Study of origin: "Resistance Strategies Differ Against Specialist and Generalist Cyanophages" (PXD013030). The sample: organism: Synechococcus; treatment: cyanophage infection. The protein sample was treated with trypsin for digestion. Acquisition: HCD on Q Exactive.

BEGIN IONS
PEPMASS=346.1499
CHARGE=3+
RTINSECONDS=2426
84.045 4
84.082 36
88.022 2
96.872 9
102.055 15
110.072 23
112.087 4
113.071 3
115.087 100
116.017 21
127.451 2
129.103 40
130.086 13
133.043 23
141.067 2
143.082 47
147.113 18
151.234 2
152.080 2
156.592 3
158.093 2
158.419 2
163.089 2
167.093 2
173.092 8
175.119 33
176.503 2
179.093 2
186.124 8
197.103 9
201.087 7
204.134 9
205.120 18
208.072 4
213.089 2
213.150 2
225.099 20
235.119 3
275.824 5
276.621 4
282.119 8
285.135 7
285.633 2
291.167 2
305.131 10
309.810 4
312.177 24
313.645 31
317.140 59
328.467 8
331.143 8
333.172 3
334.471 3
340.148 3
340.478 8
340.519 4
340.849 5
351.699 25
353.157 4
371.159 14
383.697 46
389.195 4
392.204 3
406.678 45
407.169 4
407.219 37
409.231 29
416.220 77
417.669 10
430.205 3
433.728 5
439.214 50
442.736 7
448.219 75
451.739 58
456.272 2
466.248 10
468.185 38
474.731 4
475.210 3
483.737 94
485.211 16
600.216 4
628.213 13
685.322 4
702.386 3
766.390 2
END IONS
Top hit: SHAD[Carbamidomethyl]C[Carbamidomethyl]PHR
Conf.: 0.75
Lower-ranked matches: n/a
Precursor neutral mass: 1035.428 Da
Assigned peaks: imm. H = 110.07 | imm. R-17 = 112.09 | imm. C(cam) = 133.04 | y2^2+ = 156.59 | y1-17 = 158.09 | y1 = 175.12 | a2 = 197.10 | y3^2+ = 205.12 | b2 = 225.10 | y4-17^2+ = 276.62 | y4^2+ = 285.14 | y2 = 312.18 | y7^3+ = 317.14 | p-18^3+ = 340.15 | p-17^3+ = 340.48 | y5^2+ = 371.16 | y3-17 = 392.20 | y6^2+ = 406.68 | y3 = 409.23 | b4 = 468.19 | y7^2+ = 475.21 | a5 = 600.22 | b5 = 628.21